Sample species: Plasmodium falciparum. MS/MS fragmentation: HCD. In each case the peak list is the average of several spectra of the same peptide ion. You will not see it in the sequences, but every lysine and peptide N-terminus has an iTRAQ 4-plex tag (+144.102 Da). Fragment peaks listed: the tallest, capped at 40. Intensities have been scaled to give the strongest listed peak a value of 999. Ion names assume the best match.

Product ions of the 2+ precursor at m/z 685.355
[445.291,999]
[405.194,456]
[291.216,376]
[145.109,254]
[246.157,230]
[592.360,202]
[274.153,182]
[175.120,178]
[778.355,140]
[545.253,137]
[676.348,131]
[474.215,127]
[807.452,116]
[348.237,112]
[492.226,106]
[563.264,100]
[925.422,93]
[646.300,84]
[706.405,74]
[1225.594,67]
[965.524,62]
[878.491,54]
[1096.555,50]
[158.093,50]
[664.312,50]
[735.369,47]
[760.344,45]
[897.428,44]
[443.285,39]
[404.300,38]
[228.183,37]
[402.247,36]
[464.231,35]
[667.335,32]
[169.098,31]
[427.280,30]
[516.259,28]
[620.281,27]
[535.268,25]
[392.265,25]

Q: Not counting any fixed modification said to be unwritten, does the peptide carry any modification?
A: No, none.

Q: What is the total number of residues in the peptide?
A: 10 residues.

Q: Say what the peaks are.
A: 291.216: y1 +K; 348.237: y2 +G; 445.291: y3 +P; 592.360: y4 +F; 706.405: y5 +N; 807.452: y6 +T; 878.491: y7 +A; 965.524: y8 +S; 1096.555: y9 +M; 274.153: b1 +E; 405.194: b2 +M; 492.226: b3 +S; 563.264: b4 +A; 664.312: b5 +T; 778.355: b6 +N; 925.422: b7 +F; 427.280: y3-H2O; 474.215: b3-H2O; 545.253: b4-H2O; 646.300: b5-H2O; 760.344: b6-H2O; 246.157: a1; 464.231: a3; 535.268: a4; 897.428: a7; 676.348: precursor-H2O^2; 145.109: intact tag

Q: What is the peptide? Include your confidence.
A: EMSATNFPGK - 0.99

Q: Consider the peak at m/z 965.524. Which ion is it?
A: The peak at m/z 965.524 belongs to y8, i.e. the last 8 residues (SATNFPGK), charge 1+.